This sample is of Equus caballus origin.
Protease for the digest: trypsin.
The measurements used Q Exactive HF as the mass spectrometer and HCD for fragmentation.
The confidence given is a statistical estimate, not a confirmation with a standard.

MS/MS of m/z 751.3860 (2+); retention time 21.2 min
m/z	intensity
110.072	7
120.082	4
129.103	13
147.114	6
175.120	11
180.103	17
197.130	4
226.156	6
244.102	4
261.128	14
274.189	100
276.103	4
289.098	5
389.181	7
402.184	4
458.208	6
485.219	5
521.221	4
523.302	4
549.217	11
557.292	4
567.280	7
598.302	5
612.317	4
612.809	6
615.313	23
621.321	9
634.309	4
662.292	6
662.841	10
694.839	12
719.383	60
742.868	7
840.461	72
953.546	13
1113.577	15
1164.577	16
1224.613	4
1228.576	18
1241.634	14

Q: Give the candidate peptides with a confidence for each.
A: IM[+15.9949]QC[+57.0215]LPKPEDVR (confidence 0.99)

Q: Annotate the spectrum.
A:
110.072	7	none
120.082	4	none
129.103	13	none
147.114	6	none
175.120	11	y(1)
180.103	17	none
197.130	4	b(2)-CH4SO
226.156	6	int PK
244.102	4	none
261.128	14	b(2)
274.189	100	y(2)
276.103	4	int M[+15.9949]Q
289.098	5	int QC[+57.0215]
389.181	7	none
402.184	4	int QC[+57.0215]L
458.208	6	none
485.219	5	b(4)-CH4SO
521.221	4	a(4)
523.302	4	none
549.217	11	b(4)
557.292	4	y(9)^2+
567.280	7	int PKPED
598.302	5	b(5)-CH4SO
612.317	4	y(10)-H2O^2+
612.809	6	y(10)-NH3^2+
615.313	23	y(5)
621.321	9	y(10)^2+
634.309	4	none
662.292	6	none
662.841	10	y(11)-CH4SO^2+
694.839	12	y(11)^2+
719.383	60	p-CH4SO^2+
742.868	7	p-NH3^2+
840.461	72	y(7)
953.546	13	y(8)
1113.577	15	y(9)
1164.577	16	b(10)-CH4SO
1224.613	4	y(10)-NH3
1228.576	18	b(10)
1241.634	14	y(10)

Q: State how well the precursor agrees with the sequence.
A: Calculation gives m/z 751.3787, hence an error of +9.7 ppm.

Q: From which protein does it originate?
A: Complement component 4 binding protein alpha (C4BPA, A0A3Q2HVB6), residues 672 to 683.